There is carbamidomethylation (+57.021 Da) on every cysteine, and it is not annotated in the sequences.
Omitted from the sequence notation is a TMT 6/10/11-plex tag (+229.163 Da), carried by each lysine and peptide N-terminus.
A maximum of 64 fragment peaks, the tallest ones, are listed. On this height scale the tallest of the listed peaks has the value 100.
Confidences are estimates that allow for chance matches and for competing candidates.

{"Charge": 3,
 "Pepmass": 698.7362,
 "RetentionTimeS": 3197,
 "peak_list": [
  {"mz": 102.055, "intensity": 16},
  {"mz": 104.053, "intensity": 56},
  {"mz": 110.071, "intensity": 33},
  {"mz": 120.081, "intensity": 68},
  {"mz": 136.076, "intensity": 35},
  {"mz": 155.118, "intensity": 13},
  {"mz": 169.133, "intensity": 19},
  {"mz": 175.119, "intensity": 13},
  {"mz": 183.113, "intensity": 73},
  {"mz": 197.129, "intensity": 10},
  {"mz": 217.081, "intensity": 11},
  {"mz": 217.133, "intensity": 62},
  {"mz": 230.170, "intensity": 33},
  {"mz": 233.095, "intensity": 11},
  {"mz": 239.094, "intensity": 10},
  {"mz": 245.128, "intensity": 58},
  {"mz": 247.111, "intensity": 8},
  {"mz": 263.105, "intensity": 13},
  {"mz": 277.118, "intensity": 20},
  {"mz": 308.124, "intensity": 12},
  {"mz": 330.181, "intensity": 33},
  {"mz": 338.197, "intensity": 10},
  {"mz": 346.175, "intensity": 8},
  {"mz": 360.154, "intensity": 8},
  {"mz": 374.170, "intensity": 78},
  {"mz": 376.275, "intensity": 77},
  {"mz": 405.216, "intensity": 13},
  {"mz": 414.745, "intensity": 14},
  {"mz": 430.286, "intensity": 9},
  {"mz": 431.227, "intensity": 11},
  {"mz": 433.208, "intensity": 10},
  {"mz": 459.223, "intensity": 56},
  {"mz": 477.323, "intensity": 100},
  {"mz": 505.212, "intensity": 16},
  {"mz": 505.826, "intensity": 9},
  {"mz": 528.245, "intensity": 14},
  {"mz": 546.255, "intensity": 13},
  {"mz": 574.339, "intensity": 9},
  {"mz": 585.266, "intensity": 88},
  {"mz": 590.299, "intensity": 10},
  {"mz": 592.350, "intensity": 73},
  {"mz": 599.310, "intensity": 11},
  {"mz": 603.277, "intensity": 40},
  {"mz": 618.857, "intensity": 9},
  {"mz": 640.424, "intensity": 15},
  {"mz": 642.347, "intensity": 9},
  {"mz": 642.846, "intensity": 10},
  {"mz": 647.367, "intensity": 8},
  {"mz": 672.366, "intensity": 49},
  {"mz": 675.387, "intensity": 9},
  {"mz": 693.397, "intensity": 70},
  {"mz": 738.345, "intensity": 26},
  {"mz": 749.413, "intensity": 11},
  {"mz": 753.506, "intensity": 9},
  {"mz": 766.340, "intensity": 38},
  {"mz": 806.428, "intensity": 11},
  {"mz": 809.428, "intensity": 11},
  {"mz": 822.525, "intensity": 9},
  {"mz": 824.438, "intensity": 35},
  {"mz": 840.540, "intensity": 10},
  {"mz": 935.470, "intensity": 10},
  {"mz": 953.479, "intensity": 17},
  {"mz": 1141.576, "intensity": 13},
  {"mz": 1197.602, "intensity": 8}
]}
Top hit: ISPLLSLGAGFHPELTGR (prob. 0.90)
Mods: only the fixed ones | Calculated monoisotopic mass: 2093.1836 Da | Mass error: +1.5 ppm | Matched intensity: 18% | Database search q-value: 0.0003 | Protein match: ABC transporter domain-containing protein (DQK91_05370, A0A6P1ZLV0) | Organism: Oceanidesulfovibrio marinus | Neutral mass: 2093.187 Da | Residues the ladder does not order: I1-S2, P3-L4, G8-F11, P13-G17
Assigned peaks: 102.055: imm E; 110.071: imm H; 120.081: imm F; 175.119: y1+; 230.170: intact tag; 405.216: y7++; 430.286: b2+; 640.424: b4+; 672.366: y6+; 753.506: b5+; 809.428: y7+; 822.525: b6-H2O+; 840.540: b6+; 1141.576: y11+

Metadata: The biological source of the sample is Oceanidesulfovibrio marinus. Recorded for this sample: run type: fraction series; strain: CS1; material: cells. Proteolytic enzyme: trypsin. Acquired on Q Exactive Plus with HCD.